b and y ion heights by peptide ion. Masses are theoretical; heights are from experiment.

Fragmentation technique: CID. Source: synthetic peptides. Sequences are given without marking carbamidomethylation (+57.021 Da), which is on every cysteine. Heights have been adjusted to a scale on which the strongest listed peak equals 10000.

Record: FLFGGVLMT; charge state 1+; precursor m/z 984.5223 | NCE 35
Mz = 364.190, y = 90, ann = y3
Mz = 408.228, y = 68, ann = b3
Mz = 463.258, y = 282, ann = y4
Mz = 465.250, y = 90, ann = b4
Mz = 520.280, y = 72, ann = y5
Mz = 522.271, y = 197, ann = b5
Mz = 577.301, y = 398, ann = y6
Mz = 621.340, y = 2791, ann = b6
Mz = 724.370, y = 1498, ann = y7
Mz = 734.424, y = 5015, ann = b7
Mz = 837.454, y = 1984, ann = y8
Mz = 865.464, y = 10000, ann = b8

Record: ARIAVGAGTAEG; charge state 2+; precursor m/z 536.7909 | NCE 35
Mz = 205.082, y = 514, ann = y2
Mz = 228.146, y = 243, ann = b2
Mz = 276.119, y = 474, ann = y3
Mz = 320.200, y = 6, ann = b7^2
Mz = 341.230, y = 246, ann = b3
Mz = 348.711, y = 19, ann = b8^2
Mz = 377.167, y = 209, ann = y4
Mz = 399.235, y = 302, ann = b9^2
Mz = 412.267, y = 1478, ann = b4
Mz = 434.188, y = 1206, ann = y5
Mz = 434.754, y = 1100, ann = b10^2
Mz = 499.275, y = 10000, ann = b11^2
Mz = 501.272, y = 54, ann = y11^2
Mz = 505.225, y = 431, ann = y6
Mz = 511.335, y = 3010, ann = b5
Mz = 562.247, y = 2252, ann = y7
Mz = 568.357, y = 489, ann = b6
Mz = 639.394, y = 2112, ann = b7
Mz = 661.315, y = 1098, ann = y8
Mz = 696.415, y = 343, ann = b8
Mz = 732.352, y = 225, ann = y9
Mz = 797.463, y = 1461, ann = b9
Mz = 845.436, y = 327, ann = y10
Mz = 868.500, y = 3220, ann = b10
Mz = 997.543, y = 8, ann = b11

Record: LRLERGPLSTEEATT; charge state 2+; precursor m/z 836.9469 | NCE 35
Mz = 270.192, y = 463, ann = b2
Mz = 292.150, y = 19, ann = y3
Mz = 383.277, y = 270, ann = b3
Mz = 411.751, y = 89, ann = b7^2
Mz = 421.193, y = 65, ann = y4
Mz = 468.293, y = 481, ann = b8^2
Mz = 512.319, y = 2932, ann = b4
Mz = 550.235, y = 94, ann = y5
Mz = 562.333, y = 728, ann = b10^2
Mz = 581.291, y = 63, ann = y11^2
Mz = 626.854, y = 6538, ann = b11^2
Mz = 651.283, y = 870, ann = y6
Mz = 668.420, y = 1667, ann = b5
Mz = 691.375, y = 10000, ann = b12^2
Mz = 702.354, y = 227, ann = y13^2
Mz = 725.442, y = 443, ann = b6
Mz = 726.894, y = 1857, ann = b13^2
Mz = 738.315, y = 237, ann = y7
Mz = 777.418, y = 4285, ann = b14^2
Mz = 780.405, y = 558, ann = y14^2
Mz = 822.494, y = 183, ann = b7
Mz = 851.399, y = 64, ann = y8
Mz = 935.578, y = 227, ann = b8
Mz = 948.452, y = 326, ann = y9
Mz = 1005.474, y = 1602, ann = y10
Mz = 1022.611, y = 74, ann = b9
Mz = 1123.658, y = 42, ann = b10
Mz = 1161.575, y = 2491, ann = y11
Mz = 1252.701, y = 78, ann = b11
Mz = 1290.617, y = 304, ann = y12
Mz = 1381.743, y = 23, ann = b12
Mz = 1403.701, y = 1191, ann = y13
Mz = 1452.781, y = 79, ann = b13
Mz = 1553.828, y = 7, ann = b14
Mz = 1559.802, y = 7, ann = y14

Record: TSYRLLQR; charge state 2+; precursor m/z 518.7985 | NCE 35
Mz = 175.119, y = 4216, ann = y1
Mz = 189.087, y = 659, ann = b2
Mz = 265.176, y = 13, ann = y4^2
Mz = 303.178, y = 2266, ann = y2
Mz = 311.171, y = 75, ann = b5^2
Mz = 343.227, y = 408, ann = y5^2
Mz = 352.150, y = 111, ann = b3
Mz = 367.713, y = 220, ann = b6^2
Mz = 416.262, y = 4500, ann = y3
Mz = 424.759, y = 1630, ann = y6^2
Mz = 431.743, y = 172, ann = b7^2
Mz = 468.275, y = 1234, ann = y7^2
Mz = 508.251, y = 2172, ann = b4
Mz = 529.346, y = 4612, ann = y4
Mz = 621.336, y = 1351, ann = b5
Mz = 685.447, y = 113, ann = y5
Mz = 734.420, y = 3938, ann = b6
Mz = 848.510, y = 105, ann = y6
Mz = 862.478, y = 10000, ann = b7
Mz = 935.542, y = 10, ann = y7

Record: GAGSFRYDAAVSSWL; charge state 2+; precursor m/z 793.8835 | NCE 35
Mz = 273.119, y = 53, ann = b4
Mz = 318.181, y = 1558, ann = y2
Mz = 370.180, y = 38, ann = b7^2
Mz = 405.213, y = 358, ann = y3
Mz = 420.188, y = 32, ann = b5
Mz = 463.212, y = 54, ann = b9^2
Mz = 492.245, y = 1976, ann = y4
Mz = 498.730, y = 148, ann = b10^2
Mz = 548.265, y = 705, ann = b11^2
Mz = 576.289, y = 442, ann = b6
Mz = 584.293, y = 149, ann = y10^2
Mz = 591.314, y = 1401, ann = y5
Mz = 635.297, y = 656, ann = b13^2
Mz = 657.828, y = 222, ann = y11^2
Mz = 662.351, y = 1925, ann = y6
Mz = 701.344, y = 504, ann = y12^2
Mz = 728.336, y = 4329, ann = b14^2
Mz = 729.854, y = 620, ann = y13^2
Mz = 733.388, y = 327, ann = y7
Mz = 739.352, y = 353, ann = b7
Mz = 765.373, y = 1156, ann = y14^2
Mz = 848.415, y = 94, ann = y8
Mz = 854.379, y = 706, ann = b8
Mz = 925.416, y = 1180, ann = b9
Mz = 996.453, y = 2333, ann = b10
Mz = 1011.478, y = 282, ann = y9
Mz = 1095.522, y = 10000, ann = b11
Mz = 1167.579, y = 114, ann = y10
Mz = 1182.554, y = 1616, ann = b12
Mz = 1269.586, y = 2426, ann = b13
Mz = 1314.648, y = 67, ann = y11
Mz = 1401.680, y = 9, ann = y12
Mz = 1455.665, y = 40, ann = b14
Mz = 1458.701, y = 6, ann = y13

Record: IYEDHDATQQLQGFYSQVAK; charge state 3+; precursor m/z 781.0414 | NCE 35
Mz = 218.150, y = 5, ann = y2
Mz = 277.155, y = 89, ann = b2
Mz = 317.218, y = 278, ann = y3
Mz = 348.190, y = 11, ann = y6^2
Mz = 387.159, y = 13, ann = b6^2
Mz = 406.197, y = 62, ann = b3
Mz = 421.724, y = 35, ann = y7^2
Mz = 445.277, y = 502, ann = y4
Mz = 450.235, y = 39, ann = y8^2
Mz = 473.201, y = 38, ann = b8^2
Mz = 514.264, y = 834, ann = y9^2
Mz = 521.224, y = 90, ann = b4
Mz = 532.309, y = 1689, ann = y5
Mz = 537.230, y = 379, ann = b9^2
Mz = 570.806, y = 846, ann = y10^2
Mz = 601.260, y = 5117, ann = b10^2
Mz = 657.802, y = 5649, ann = b11^2
Mz = 658.283, y = 5649, ann = b5
Mz = 695.372, y = 3403, ann = y6
Mz = 749.388, y = 515, ann = y13^2
Mz = 773.310, y = 236, ann = b6
Mz = 784.907, y = 35, ann = y14^2
Mz = 842.420, y = 2244, ann = y15^2
Mz = 842.441, y = 2244, ann = y7
Mz = 844.347, y = 851, ann = b7
Mz = 899.462, y = 10000, ann = y8
Mz = 910.950, y = 148, ann = y16^2
Mz = 945.395, y = 705, ann = b8
Mz = 1012.953, y = 513, ann = b17^2
Mz = 1027.521, y = 5728, ann = y9
Mz = 1073.453, y = 1300, ann = b9
Mz = 1114.516, y = 120, ann = y19^2
Mz = 1140.605, y = 1061, ann = y10
Mz = 1201.512, y = 1295, ann = b10
Mz = 1268.663, y = 270, ann = y11
Mz = 1314.596, y = 920, ann = b11
Mz = 1442.655, y = 92, ann = b12
Mz = 1497.770, y = 5, ann = y13
Mz = 1568.807, y = 3, ann = y14
Mz = 1646.745, y = 37, ann = b14
Mz = 1809.808, y = 2, ann = b15

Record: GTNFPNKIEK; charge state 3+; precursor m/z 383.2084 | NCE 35
Mz = 147.113, y = 288, ann = y1
Mz = 159.076, y = 794, ann = b2
Mz = 195.123, y = 25, ann = y3^2
Mz = 259.171, y = 77, ann = y4^2
Mz = 273.119, y = 85, ann = b3
Mz = 276.155, y = 213, ann = y2
Mz = 316.192, y = 141, ann = y5^2
Mz = 364.719, y = 2820, ann = y6^2
Mz = 380.193, y = 11, ann = b7^2
Mz = 389.239, y = 104, ann = y3
Mz = 420.188, y = 138, ann = b4
Mz = 438.253, y = 1104, ann = y7^2
Mz = 495.274, y = 10000, ann = y8^2
Mz = 501.256, y = 265, ann = b9^2
Mz = 517.241, y = 134, ann = b5
Mz = 517.334, y = 134, ann = y4
Mz = 545.798, y = 737, ann = y9^2
Mz = 631.283, y = 25, ann = b6
Mz = 631.377, y = 25, ann = y5
Mz = 728.430, y = 124, ann = y6
Mz = 759.378, y = 10, ann = b7
Mz = 872.462, y = 2, ann = b8
Mz = 875.499, y = 4, ann = y7

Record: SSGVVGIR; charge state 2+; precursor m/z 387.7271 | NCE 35
Mz = 175.071, y = 2373, ann = b2
Mz = 175.119, y = 2373, ann = y1
Mz = 232.093, y = 453, ann = b3
Mz = 272.184, y = 28, ann = y5^2
Mz = 288.203, y = 515, ann = y2
Mz = 300.695, y = 379, ann = y6^2
Mz = 331.161, y = 5532, ann = b4
Mz = 344.211, y = 371, ann = y7^2
Mz = 345.224, y = 5312, ann = y3
Mz = 430.230, y = 3555, ann = b5
Mz = 444.293, y = 10000, ann = y4
Mz = 487.251, y = 277, ann = b6
Mz = 543.361, y = 619, ann = y5
Mz = 600.335, y = 5825, ann = b7
Mz = 600.383, y = 5825, ann = y6
Mz = 687.415, y = 138, ann = y7

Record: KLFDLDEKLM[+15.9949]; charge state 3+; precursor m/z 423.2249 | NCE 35
Mz = 166.053, y = 1249, ann = y1
Mz = 195.131, y = 25, ann = b3^2
Mz = 204.120, y = 7, ann = y3^2
Mz = 242.186, y = 1337, ann = b2
Mz = 252.644, y = 171, ann = b4^2
Mz = 268.641, y = 831, ann = y4^2
Mz = 279.137, y = 729, ann = y2
Mz = 309.186, y = 3066, ann = b5^2
Mz = 326.155, y = 7529, ann = y5^2
Mz = 366.700, y = 5757, ann = b6^2
Mz = 382.697, y = 908, ann = y6^2
Mz = 389.255, y = 1478, ann = b3
Mz = 407.232, y = 2903, ann = y3
Mz = 431.221, y = 1407, ann = b7^2
Mz = 440.210, y = 711, ann = y7^2
Mz = 495.269, y = 666, ann = b8^2
Mz = 504.282, y = 10000, ann = b4
Mz = 513.744, y = 497, ann = y8^2
Mz = 536.275, y = 9351, ann = y4
Mz = 551.811, y = 1179, ann = b9^2
Mz = 570.286, y = 175, ann = y9^2
Mz = 617.366, y = 5693, ann = b5
Mz = 651.302, y = 7603, ann = y5
Mz = 732.393, y = 1152, ann = b6
Mz = 764.386, y = 35, ann = y6
Mz = 861.435, y = 76, ann = b7
Mz = 879.413, y = 3, ann = y7
Mz = 989.530, y = 20, ann = b8

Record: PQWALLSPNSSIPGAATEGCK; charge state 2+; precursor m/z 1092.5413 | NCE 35
Mz = 364.165, y = 146, ann = y3
Mz = 412.198, y = 285, ann = b3
Mz = 483.235, y = 463, ann = b4
Mz = 493.208, y = 103, ann = y4
Mz = 502.247, y = 20, ann = y10^2
Mz = 545.763, y = 13, ann = y11^2
Mz = 589.280, y = 19, ann = y12^2
Mz = 594.255, y = 377, ann = y5
Mz = 596.319, y = 660, ann = b5
Mz = 646.301, y = 28, ann = y13^2
Mz = 665.292, y = 706, ann = y6
Mz = 694.827, y = 68, ann = y14^2
Mz = 709.403, y = 1416, ann = b6
Mz = 736.329, y = 102, ann = y7
Mz = 738.343, y = 29, ann = y15^2
Mz = 793.351, y = 206, ann = y8
Mz = 794.885, y = 95, ann = y16^2
Mz = 796.435, y = 1339, ann = b7
Mz = 851.427, y = 47, ann = y17^2
Mz = 886.946, y = 22, ann = y18^2
Mz = 890.404, y = 10000, ann = y9
Mz = 893.488, y = 82, ann = b8
Mz = 979.986, y = 321, ann = y19^2
Mz = 1003.488, y = 607, ann = y10
Mz = 1007.531, y = 251, ann = b9
Mz = 1094.563, y = 40, ann = b10
Mz = 1177.552, y = 374, ann = y12
Mz = 1181.595, y = 278, ann = b11
Mz = 1291.595, y = 164, ann = y13
Mz = 1294.679, y = 2747, ann = b12
Mz = 1388.647, y = 5352, ann = y14
Mz = 1391.732, y = 113, ann = b13
Mz = 1448.753, y = 103, ann = b14
Mz = 1475.679, y = 4729, ann = y15
Mz = 1519.790, y = 262, ann = b15
Mz = 1588.764, y = 1515, ann = y16
Mz = 1590.828, y = 285, ann = b16
Mz = 1691.875, y = 102, ann = b17
Mz = 1701.848, y = 579, ann = y17
Mz = 1772.885, y = 204, ann = y18
Mz = 1820.918, y = 197, ann = b18
Mz = 1877.939, y = 14, ann = b19
Mz = 1958.964, y = 63, ann = y19

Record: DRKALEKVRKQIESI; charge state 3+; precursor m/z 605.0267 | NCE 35
Mz = 200.619, y = 49, ann = b3^2
Mz = 219.134, y = 1017, ann = y2
Mz = 236.137, y = 58, ann = b4^2
Mz = 272.135, y = 290, ann = b2
Mz = 348.177, y = 145, ann = y3
Mz = 357.201, y = 106, ann = b6^2
Mz = 359.211, y = 78, ann = y6^2
Mz = 400.230, y = 300, ann = b3
Mz = 421.248, y = 785, ann = b7^2
Mz = 437.261, y = 82, ann = y7^2
Mz = 461.261, y = 1061, ann = y4
Mz = 470.782, y = 423, ann = b8^2
Mz = 471.267, y = 201, ann = b4
Mz = 486.795, y = 463, ann = y8^2
Mz = 548.833, y = 1543, ann = b9^2
Mz = 550.843, y = 5362, ann = y9^2
Mz = 584.352, y = 1293, ann = b5
Mz = 612.880, y = 1040, ann = b10^2
Mz = 615.364, y = 71, ann = y10^2
Mz = 676.910, y = 2321, ann = b11^2
Mz = 707.425, y = 304, ann = y12^2
Mz = 713.394, y = 2454, ann = b6
Mz = 717.414, y = 448, ann = y6
Mz = 733.452, y = 4004, ann = b12^2
Mz = 771.472, y = 1647, ann = y13^2
Mz = 797.973, y = 10000, ann = b13^2
Mz = 841.489, y = 2169, ann = b7
Mz = 873.515, y = 242, ann = y7
Mz = 940.557, y = 65, ann = b8
Mz = 972.584, y = 200, ann = y8
Mz = 1096.659, y = 20, ann = b9
Mz = 1100.679, y = 65, ann = y9
Mz = 1229.721, y = 22, ann = y10

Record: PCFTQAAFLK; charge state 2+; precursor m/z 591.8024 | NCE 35
Mz = 258.091, y = 2917, ann = b2
Mz = 260.197, y = 500, ann = y2
Mz = 275.173, y = 33, ann = y5^2
Mz = 339.203, y = 119, ann = y6^2
Mz = 405.159, y = 1113, ann = b3
Mz = 407.265, y = 1185, ann = y3
Mz = 463.261, y = 89, ann = y8^2
Mz = 478.302, y = 1190, ann = y4
Mz = 506.207, y = 533, ann = b4
Mz = 543.276, y = 1354, ann = y9^2
Mz = 549.340, y = 1261, ann = y5
Mz = 634.265, y = 474, ann = b5
Mz = 677.398, y = 983, ann = y6
Mz = 705.302, y = 582, ann = b6
Mz = 776.340, y = 980, ann = b7
Mz = 778.446, y = 3972, ann = y7
Mz = 923.408, y = 1115, ann = b8
Mz = 925.514, y = 10000, ann = y8
Mz = 1036.492, y = 1003, ann = b9
Mz = 1085.545, y = 2256, ann = y9

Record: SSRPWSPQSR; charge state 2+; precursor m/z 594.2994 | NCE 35
Mz = 175.071, y = 212, ann = b2
Mz = 175.119, y = 212, ann = y1
Mz = 262.151, y = 107, ann = y2
Mz = 287.651, y = 37, ann = y5^2
Mz = 307.656, y = 18, ann = b5^2
Mz = 331.172, y = 2930, ann = b3
Mz = 351.172, y = 30, ann = b6^2
Mz = 380.690, y = 24, ann = y6^2
Mz = 390.210, y = 65, ann = y3
Mz = 399.698, y = 72, ann = b7^2
Mz = 428.225, y = 118, ann = b4
Mz = 429.217, y = 908, ann = y7^2
Mz = 463.728, y = 131, ann = b8^2
Mz = 487.262, y = 1429, ann = y4
Mz = 507.244, y = 500, ann = b9^2
Mz = 507.267, y = 500, ann = y8^2
Mz = 550.783, y = 262, ann = y9^2
Mz = 574.294, y = 1509, ann = y5
Mz = 614.305, y = 647, ann = b5
Mz = 701.337, y = 1736, ann = b6
Mz = 760.374, y = 717, ann = y6
Mz = 798.389, y = 96, ann = b7
Mz = 857.426, y = 10000, ann = y7
Mz = 926.448, y = 1017, ann = b8
Mz = 1013.480, y = 723, ann = b9
Mz = 1013.528, y = 723, ann = y8
Mz = 1100.560, y = 2, ann = y9

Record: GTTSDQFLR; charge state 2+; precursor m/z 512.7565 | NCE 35
Mz = 159.076, y = 316, ann = b2
Mz = 175.119, y = 1924, ann = y1
Mz = 260.124, y = 116, ann = b3
Mz = 282.169, y = 120, ann = y4^2
Mz = 288.203, y = 1675, ann = y2
Mz = 347.156, y = 397, ann = b4
Mz = 383.198, y = 477, ann = y6^2
Mz = 433.722, y = 10000, ann = y7^2
Mz = 435.271, y = 2209, ann = y3
Mz = 462.183, y = 1213, ann = b5
Mz = 484.246, y = 959, ann = y8^2
Mz = 563.330, y = 2036, ann = y4
Mz = 590.242, y = 792, ann = b6
Mz = 678.357, y = 3015, ann = y5
Mz = 737.310, y = 659, ann = b7
Mz = 765.389, y = 4341, ann = y6
Mz = 850.394, y = 1509, ann = b8
Mz = 866.437, y = 2426, ann = y7
Mz = 967.484, y = 11, ann = y8